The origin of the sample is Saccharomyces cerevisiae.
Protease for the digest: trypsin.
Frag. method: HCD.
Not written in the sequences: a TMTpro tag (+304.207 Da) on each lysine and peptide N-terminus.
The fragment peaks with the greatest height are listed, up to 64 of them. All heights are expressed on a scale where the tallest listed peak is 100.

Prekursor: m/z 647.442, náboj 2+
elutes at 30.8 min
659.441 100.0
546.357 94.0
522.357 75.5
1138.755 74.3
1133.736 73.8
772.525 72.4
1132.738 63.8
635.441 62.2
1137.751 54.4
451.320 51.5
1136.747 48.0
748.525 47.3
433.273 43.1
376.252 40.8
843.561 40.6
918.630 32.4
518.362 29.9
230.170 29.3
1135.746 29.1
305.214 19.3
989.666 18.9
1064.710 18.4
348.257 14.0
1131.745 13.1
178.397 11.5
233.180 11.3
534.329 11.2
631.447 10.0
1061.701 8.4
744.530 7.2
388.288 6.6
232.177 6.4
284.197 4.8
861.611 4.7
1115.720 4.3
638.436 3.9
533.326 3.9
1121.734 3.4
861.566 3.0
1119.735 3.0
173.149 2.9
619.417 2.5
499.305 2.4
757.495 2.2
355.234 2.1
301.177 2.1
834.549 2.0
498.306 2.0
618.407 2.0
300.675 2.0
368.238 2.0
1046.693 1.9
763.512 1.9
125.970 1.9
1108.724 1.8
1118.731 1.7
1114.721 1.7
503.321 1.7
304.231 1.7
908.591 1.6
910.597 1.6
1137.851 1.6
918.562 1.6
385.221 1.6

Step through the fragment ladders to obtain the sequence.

The precursor appears at m/z 647.442 with charge 2+; its neutral mass is 1292.869 Da.

Stepping through the y ions from the C-terminus, beginning from water plus a proton (19.018):
y1 451.320: +432.302 = K(+304.21)
y2 522.357: +71.037 = A
y3 635.441: +113.084 = L/I
y4 748.525: +113.084 = L/I
y5 861.611: +113.086 = L/I
y6 918.630: +57.019 = G
Last y ion to MH+: 375.25 = A with the terminal +304.21

b series, N-terminal residue first, counted from a proton (1.007):
b1 376.252: +375.245 = A with the terminal +304.21
b2 433.273: +57.021 = G
b3 546.357: +113.084 = L/I
b4 659.441: +113.084 = L/I
b5 772.525: +113.084 = L/I
b6 843.561: +71.036 = A
From the last b ion to the whole peptide (MH+ - H2O): 432.31 = K(+304.21)

Assigned peptide AGIIIAK, theoretical mass 1292.868 Da. Caveat: nothing in these steps tells L from I.

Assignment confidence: almost certain
Fragment annotation: 659.441 is b4, 546.357 is b3, 522.357 is y2, 772.525 is b5, 635.441 is y3, 451.320 is y1, 748.525 is y4, 433.273 is b2, 376.252 is b1, 843.561 is b6, 918.630 is y6, 518.362 is a3, 305.214 is tag ion, 348.257 is a1, 631.447 is a4, 744.530 is a5, 284.197 is internal GII, 861.611 is y5, 638.436 is parent-H2O^2